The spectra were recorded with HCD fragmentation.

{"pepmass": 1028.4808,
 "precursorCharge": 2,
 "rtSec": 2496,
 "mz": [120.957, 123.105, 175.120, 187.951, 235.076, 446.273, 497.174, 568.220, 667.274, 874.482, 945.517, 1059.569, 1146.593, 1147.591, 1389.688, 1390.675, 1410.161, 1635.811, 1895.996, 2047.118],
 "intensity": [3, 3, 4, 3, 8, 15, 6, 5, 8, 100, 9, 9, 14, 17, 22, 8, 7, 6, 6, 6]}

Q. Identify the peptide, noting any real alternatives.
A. SM[Oxidation]FDAVDQSNAPPSFGTLR
Estimated probability: 0.99
Other contenders: -

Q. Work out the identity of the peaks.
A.
175.120 y1
446.273 y4
874.482 y8
945.517 y9
1059.569 y10
1146.593 y11
1389.688 y13
235.076 b2
497.174 b4
667.274 b6
1147.591 y11 isotope

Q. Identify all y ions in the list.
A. y1, y4, y8, y9, y10, y11 and y13.